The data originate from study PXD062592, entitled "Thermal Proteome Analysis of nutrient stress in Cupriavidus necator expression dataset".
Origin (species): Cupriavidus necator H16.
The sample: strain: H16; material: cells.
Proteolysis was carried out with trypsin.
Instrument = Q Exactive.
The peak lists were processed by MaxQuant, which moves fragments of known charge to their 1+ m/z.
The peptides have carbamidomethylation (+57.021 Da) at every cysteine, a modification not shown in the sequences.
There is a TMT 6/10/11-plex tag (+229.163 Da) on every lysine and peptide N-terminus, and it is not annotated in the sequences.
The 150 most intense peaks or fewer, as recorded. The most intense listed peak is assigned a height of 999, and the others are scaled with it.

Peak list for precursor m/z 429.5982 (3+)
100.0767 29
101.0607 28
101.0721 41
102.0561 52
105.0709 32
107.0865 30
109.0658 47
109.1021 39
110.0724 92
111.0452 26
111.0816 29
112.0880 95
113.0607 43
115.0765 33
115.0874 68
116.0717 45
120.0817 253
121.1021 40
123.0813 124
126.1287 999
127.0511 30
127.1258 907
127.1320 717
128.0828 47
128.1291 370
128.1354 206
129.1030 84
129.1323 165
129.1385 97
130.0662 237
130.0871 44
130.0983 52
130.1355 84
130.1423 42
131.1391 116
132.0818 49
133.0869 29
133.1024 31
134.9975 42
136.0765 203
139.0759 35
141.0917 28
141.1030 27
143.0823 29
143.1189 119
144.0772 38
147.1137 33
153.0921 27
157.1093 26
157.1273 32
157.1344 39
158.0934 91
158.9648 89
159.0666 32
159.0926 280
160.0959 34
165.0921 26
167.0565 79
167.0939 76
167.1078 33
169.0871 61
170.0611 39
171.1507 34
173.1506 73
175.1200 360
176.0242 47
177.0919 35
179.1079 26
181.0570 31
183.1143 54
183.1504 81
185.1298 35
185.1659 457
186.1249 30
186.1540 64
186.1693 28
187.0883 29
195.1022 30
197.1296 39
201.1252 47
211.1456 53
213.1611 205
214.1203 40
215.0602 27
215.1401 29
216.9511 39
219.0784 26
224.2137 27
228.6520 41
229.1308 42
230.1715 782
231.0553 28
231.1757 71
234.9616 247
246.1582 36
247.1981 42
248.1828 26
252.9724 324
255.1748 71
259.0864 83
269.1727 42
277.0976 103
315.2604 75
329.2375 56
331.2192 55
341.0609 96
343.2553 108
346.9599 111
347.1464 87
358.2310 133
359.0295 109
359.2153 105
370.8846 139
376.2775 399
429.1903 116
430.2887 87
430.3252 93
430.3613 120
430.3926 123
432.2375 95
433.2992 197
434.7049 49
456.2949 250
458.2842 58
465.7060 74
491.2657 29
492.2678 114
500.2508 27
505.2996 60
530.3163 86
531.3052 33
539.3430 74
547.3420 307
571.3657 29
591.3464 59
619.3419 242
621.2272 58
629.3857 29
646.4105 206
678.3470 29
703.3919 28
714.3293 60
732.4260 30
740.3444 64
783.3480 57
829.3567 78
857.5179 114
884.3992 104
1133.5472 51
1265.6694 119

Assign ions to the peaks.
y1 = 175.1200, y2 = 246.1582, y4 = 456.2949, y4(2+) = 228.6520, b1 = 358.2310, b2 = 505.2996, b3 = 619.3419, b4 = 732.4260, y1-H2O = 157.1093, y1-NH3 = 158.0934, y2-NH3 = 229.1308, a3 = 591.3464, imm(Q) = 101.0721, imm(R-NH3) = 112.0880, imm(F) = 120.0817, intact tag = 230.1715, reporter ion = 126.1287, reporter ion = 127.1258, reporter ion = 127.1320, reporter ion = 128.1291, reporter ion = 128.1354, reporter ion = 129.1323, reporter ion = 129.1385, reporter ion = 130.1355, reporter ion = 130.1423, reporter ion = 131.1391, intact tag iso1 = 231.1757

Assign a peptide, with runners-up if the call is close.
QFNLVPLAR
Match confidence: 0.98

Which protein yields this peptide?
acetyl-CoA C-acyltransferase (E6A55_02335, A0AAE5ZC13), residues 273 to 281 (shared; other genes: 1).

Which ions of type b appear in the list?
b1, b2, b3 and b4.

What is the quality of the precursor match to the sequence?
Error in ppm: +1.4 (calculated m/z 429.5976).